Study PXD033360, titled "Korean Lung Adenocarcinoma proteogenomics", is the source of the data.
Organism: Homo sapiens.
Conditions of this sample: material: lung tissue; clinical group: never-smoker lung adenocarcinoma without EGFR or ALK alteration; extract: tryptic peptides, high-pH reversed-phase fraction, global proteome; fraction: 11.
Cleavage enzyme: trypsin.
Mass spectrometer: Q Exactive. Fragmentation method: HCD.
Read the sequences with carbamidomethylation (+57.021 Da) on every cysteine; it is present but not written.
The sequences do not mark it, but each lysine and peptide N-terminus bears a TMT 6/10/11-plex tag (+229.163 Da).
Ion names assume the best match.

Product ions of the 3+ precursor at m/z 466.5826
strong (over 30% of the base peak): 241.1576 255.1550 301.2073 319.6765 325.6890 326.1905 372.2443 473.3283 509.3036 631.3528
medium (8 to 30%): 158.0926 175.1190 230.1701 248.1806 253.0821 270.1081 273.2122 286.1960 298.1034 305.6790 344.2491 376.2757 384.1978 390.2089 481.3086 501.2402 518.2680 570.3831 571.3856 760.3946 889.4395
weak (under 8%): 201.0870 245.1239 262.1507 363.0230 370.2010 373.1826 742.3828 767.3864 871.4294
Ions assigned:
y(1): 175.1190
y(2): 262.1507
y(3): 390.2089
y(4): 518.2680
y(5): 631.3528
y(6): 760.3946
y(7): 889.4395
b(1): 301.2073
b(2): 372.2443
b(3): 509.3036
b(3)(2+): 255.1550
b(4)(2+): 319.6765
b(5): 767.3864
b(5)(2+): 384.1978
y(1)-NH3: 158.0926
y(2)-NH3: 245.1239
y(3)-NH3: 373.1826
y(4)-NH3: 501.2402
y(6)-H2O: 742.3828
y(7)-H2O: 871.4294
a(1): 273.2122
a(2): 344.2491
a(3): 481.3086
whole tag: 230.1701
Proposed sequence: AAHEELQQSR
Estimated confidence: confident
Elemental formula: C55[13C]4H97N18[15N]O20
Monoisotopic mass: 1396.7262 Da
Matched intensity: 59%
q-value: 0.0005
Protein's organism: Homo sapiens
Neutral mass: 1396.726 Da
Residues the ladder does not order: none